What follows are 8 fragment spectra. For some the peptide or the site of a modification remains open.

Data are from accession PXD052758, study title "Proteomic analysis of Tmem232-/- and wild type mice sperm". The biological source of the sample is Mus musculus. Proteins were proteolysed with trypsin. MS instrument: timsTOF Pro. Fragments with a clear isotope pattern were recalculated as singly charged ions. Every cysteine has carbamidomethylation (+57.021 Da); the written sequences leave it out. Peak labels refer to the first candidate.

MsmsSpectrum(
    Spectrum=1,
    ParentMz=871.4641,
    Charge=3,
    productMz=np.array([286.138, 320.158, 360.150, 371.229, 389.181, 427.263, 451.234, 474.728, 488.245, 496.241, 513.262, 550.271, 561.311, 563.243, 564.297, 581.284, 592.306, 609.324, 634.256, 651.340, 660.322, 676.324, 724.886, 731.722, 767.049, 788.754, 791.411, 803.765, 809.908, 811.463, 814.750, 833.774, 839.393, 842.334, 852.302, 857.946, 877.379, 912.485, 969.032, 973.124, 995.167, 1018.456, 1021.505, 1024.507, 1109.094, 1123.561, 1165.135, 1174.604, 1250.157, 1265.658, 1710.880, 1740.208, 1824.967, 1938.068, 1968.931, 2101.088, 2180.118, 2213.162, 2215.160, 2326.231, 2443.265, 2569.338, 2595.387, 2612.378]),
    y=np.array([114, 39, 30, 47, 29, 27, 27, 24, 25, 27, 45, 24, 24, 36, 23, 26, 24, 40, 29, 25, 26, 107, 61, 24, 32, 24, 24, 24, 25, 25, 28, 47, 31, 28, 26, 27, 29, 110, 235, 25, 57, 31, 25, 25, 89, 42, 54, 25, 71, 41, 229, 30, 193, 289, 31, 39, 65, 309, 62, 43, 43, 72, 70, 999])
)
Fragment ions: 651.340 = y11^2; 724.886 = y12^2 +F; 1710.880 = y14 +YV; 912.485 = y15^2 +I; 969.032 = y16^2 +L; 1250.157 = y21^2; 286.138 = b3 +LGD; 513.262 = b5 +LN; 676.324 = b6 +Y; 496.241 = b5-NH3; 2612.378 = parent
Interpretation: LGDLNYLIYVFPDRPKDEVFAK 90%
Calculated mass: 2611.3686 Da; Matched intensity: 44%; Protein's organism: Mus musculus

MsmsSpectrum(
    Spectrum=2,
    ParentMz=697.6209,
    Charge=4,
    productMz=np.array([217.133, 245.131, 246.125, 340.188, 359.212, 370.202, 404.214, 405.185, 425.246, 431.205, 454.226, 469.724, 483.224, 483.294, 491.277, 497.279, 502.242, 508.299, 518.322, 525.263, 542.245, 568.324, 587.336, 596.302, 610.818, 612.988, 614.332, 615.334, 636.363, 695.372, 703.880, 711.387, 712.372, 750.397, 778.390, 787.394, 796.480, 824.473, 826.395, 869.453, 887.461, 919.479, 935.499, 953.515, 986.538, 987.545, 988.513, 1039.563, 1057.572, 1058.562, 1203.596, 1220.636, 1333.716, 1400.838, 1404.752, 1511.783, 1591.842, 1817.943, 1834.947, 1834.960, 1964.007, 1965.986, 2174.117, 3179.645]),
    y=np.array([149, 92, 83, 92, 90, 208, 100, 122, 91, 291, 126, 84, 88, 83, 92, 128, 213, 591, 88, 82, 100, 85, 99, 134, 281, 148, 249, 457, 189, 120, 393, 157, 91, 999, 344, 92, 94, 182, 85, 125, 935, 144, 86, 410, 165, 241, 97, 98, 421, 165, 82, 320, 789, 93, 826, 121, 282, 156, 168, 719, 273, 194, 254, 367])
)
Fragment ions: 508.299 = y4; 636.363 = y5 +Q; 750.397 = y6 +N; 887.461 = y7 +H; 986.538 = y8 +V; 1057.572 = y9 +A; 1220.636 = y10 +Y; 610.818 = y10^2; 1333.716 = y11 +L; 1404.752 = y12 +A; 869.453 = y14^2 +FW; 1834.947 = y15 +P; 1964.007 = y16 +E; 2174.117 = y18 +PL; 245.131 = b2 +LM; 614.332 = b7; 711.387 = b8 +P; 824.473 = b9 +L; 953.515 = b10 +E; 491.277 = y4-NH3; 1203.596 = y10-NH3; 787.394 = y13-NH3^2; 1817.943 = y15-NH3; 935.499 = b10-H2O; 217.133 = a2; 796.480 = a9; 340.188 = internal PLE; 502.242 = internal PFWA; 615.334 = internal PFWAL; 778.390 = internal PFWALY
Interpretation: LMLAAGGPLEPFWALYAVHNQPHVR 99%
Calculated mass: 2786.4479 Da; Matched intensity: 63%; Protein's organism: Mus musculus

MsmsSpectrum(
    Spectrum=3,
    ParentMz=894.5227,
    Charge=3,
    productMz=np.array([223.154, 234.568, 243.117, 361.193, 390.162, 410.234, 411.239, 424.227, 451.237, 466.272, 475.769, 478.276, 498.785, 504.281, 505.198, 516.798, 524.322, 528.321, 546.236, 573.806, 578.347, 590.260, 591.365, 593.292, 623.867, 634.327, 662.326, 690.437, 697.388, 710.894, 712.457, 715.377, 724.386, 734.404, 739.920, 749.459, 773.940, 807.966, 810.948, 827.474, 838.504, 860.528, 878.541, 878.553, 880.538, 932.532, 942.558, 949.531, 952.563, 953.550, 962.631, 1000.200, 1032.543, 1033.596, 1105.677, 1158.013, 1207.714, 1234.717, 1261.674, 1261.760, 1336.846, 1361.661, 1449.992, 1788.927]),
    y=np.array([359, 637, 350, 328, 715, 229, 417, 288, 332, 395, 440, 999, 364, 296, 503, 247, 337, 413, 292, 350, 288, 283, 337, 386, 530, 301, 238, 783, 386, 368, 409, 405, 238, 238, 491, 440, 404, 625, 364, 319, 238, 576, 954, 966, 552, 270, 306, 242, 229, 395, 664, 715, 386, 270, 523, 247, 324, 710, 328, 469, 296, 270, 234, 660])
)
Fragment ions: 878.541 = y8; 1105.677 = y10 +NL; 1261.760 = y12 +GV; 478.276 = b4; 591.365 = b5 +L; 690.437 = b6 +V; 949.531 = b9 +STA; 1234.717 = b12 +TLA; 710.894 = b13^2 +W; 860.528 = y8-H2O; 807.966 = y15-NH3^2; 1207.714 = y23-NH3^2; 361.193 = b3-H2O; 932.532 = b9-NH3; 466.272 = b9-H2O^2; 516.798 = b10-H2O^2; 223.154 = a2
Interpretation: HIQVLVSTATLAWGVNLPAHTVIIK 90%
Calculated mass: 2680.5428 Da; Matched intensity: 32%; Protein's organism: Mus musculus

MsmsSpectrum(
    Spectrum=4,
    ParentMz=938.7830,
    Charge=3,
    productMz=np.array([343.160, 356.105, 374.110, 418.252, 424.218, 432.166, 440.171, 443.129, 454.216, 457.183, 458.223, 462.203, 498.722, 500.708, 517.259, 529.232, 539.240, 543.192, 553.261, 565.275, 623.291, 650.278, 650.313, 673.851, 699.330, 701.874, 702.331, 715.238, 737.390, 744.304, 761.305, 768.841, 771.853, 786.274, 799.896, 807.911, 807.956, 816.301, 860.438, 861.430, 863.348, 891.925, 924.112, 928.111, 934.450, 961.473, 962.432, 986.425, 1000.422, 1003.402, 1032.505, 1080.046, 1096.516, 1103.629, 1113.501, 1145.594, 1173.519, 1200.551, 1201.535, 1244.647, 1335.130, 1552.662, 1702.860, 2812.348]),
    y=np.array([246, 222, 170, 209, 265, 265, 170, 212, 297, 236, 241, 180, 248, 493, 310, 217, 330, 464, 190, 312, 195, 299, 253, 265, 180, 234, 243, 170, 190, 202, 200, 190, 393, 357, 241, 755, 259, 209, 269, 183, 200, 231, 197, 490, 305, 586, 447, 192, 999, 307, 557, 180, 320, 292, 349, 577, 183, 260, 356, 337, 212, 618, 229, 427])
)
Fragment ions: 860.438 = y8; 961.473 = y9 +T; 1032.505 = y10 +A; 1145.594 = y11 +L; 1244.647 = y12 +V; 701.874 = y14^2 +GT; 807.911 = y16^2 +PD; 1080.046 = y22^2; 543.192 = b5; 1000.422 = b10; 500.708 = b10^2; 1113.501 = b11 +L; 1200.551 = b12 +S; 891.925 = b18^2; 1552.662 = b16-H2O; 457.183 = internal HDGF; 462.203 = internal STCL
Interpretation: GHSTCLSEGALSPDGTVLATASHDGFVK 90%
Calculated mass: 2813.3290 Da; Matched intensity: 38%; Protein's organism: Mus musculus

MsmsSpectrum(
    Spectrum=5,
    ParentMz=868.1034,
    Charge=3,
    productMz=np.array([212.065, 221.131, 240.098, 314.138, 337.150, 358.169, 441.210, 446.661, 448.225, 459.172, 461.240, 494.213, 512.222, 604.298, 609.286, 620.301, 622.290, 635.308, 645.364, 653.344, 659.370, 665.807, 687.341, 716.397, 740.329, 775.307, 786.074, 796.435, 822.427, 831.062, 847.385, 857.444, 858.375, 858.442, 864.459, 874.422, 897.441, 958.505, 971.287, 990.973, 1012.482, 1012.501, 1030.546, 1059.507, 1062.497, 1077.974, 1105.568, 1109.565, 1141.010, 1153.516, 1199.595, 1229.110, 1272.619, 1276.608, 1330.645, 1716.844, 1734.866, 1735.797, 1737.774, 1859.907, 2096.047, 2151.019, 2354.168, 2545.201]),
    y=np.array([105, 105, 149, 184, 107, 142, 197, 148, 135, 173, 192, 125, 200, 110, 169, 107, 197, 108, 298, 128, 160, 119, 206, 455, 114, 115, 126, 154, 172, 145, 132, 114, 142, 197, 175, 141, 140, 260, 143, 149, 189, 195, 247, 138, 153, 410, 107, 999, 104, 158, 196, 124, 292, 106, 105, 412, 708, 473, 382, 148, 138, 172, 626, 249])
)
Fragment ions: 659.370 = y6; 796.435 = y7 +H; 1012.501 = y9 +ES; 1109.565 = y10 +P; 1272.619 = y11 +Y; 2354.168 = y21; 847.385 = b7; 1059.507 = b9 +IV; 358.169 = y3-H2O; 1199.595 = b11-H2O; 2096.047 = b19-H2O; 1105.568 = b20-NH3^2; 221.131 = a2; 512.222 = internal PNHY
Interpretation: TFPNHYSIVTGLYPESHGIIDNK 90%
Calculated mass: 2601.2864 Da; Matched intensity: 27%; Protein's organism: Mus musculus

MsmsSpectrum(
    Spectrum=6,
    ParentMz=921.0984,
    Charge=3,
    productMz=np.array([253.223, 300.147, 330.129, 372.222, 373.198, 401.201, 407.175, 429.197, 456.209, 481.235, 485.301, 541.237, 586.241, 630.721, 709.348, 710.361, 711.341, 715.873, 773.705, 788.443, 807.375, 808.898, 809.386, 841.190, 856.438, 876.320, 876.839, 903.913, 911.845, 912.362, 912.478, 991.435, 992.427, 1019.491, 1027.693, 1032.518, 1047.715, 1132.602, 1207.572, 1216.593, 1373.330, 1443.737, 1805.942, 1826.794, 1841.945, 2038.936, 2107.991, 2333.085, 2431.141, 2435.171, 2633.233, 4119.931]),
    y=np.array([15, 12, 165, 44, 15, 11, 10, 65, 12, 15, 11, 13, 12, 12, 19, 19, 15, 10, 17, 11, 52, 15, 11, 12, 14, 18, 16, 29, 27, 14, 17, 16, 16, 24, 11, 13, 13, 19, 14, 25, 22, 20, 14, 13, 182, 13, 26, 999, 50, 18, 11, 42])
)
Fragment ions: 788.443 = y7; 1032.518 = y9 +ED; 903.913 = y15^2; 2333.085 = y21; 1216.593 = y22^2 +V; 330.129 = b3 +[+42.0106]-SAE; 429.197 = b4 +V; 1207.572 = y22-H2O^2; 401.201 = a4; 456.209 = internal PEAAS
Interpretation: [+42.0106]-SAEVPEAASAEEQKEMEDKVTSPEK 60%

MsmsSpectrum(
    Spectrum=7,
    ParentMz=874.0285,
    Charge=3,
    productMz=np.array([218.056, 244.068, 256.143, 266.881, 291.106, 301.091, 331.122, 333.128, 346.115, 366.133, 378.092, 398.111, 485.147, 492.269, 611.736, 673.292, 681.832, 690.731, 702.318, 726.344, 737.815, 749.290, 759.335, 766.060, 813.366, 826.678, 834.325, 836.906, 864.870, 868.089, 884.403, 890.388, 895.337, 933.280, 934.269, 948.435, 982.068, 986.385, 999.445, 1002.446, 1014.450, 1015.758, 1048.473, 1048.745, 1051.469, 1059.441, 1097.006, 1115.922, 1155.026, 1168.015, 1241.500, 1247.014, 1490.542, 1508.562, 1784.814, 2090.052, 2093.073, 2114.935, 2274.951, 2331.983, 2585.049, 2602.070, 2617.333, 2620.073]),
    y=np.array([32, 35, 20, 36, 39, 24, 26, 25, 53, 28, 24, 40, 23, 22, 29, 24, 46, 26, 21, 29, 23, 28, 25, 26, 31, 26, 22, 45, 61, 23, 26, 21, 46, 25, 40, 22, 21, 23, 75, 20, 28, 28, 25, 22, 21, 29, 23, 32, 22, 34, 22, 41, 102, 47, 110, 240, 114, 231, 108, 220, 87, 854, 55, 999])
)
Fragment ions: 726.344 = y5; 813.366 = y6 +S; 999.445 = y8 +GE; 681.832 = y11^2 +HLL; 1784.814 = y15; 1014.450 = y17^2 +DQ; 2114.935 = y18 +S; 2274.951 = y19 +C; 2331.983 = y20 +G; 346.115 = b3 +QCG; 1508.562 = b13; 884.403 = y15-NH3^2; 948.435 = y16-NH3^2; 933.280 = b8-H2O; 934.269 = b8-NH3; 1490.542 = b13-H2O; 895.337 = b16-H2O^2; 2620.073 = parent; 331.122 = internal SDQ; 378.092 = internal CGC
Interpretation: QCGCSDQDGSYHLLGESWYTEK 90%
Calculated mass: 2619.0642 Da; Matched intensity: 48%

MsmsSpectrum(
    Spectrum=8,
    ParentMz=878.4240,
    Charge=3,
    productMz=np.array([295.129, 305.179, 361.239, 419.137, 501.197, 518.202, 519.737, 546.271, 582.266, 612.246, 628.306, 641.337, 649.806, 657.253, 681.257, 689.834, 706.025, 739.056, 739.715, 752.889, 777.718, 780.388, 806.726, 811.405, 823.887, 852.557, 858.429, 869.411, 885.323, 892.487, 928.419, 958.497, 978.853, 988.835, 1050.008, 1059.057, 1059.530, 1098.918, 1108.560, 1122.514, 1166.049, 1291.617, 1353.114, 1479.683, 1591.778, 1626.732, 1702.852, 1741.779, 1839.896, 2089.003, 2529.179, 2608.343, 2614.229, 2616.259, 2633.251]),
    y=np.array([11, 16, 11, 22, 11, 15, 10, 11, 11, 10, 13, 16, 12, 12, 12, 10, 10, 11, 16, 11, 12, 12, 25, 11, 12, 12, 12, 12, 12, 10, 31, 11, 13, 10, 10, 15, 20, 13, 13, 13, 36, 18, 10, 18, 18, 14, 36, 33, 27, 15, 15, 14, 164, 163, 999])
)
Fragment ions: 305.179 = y3 +TGK; 892.487 = y8; 1291.617 = y11 +HFD; 689.834 = y12^2 +S; 1702.852 = y15 +LNP; 1839.896 = y16 +H; 419.137 = b4; 518.202 = b5 +V; 628.306 = b11^2; 1479.683 = b13 +SH; 1626.732 = b14 +F; 1741.779 = b15 +D; 1050.008 = b18^2 +IML; 2633.251 = parent
Interpretation: ESSDVYLHLNPSHFDIMLTETGK 90%
Calculated mass: 2632.2479 Da; Matched intensity: 59%; Protein's organism: Mus musculus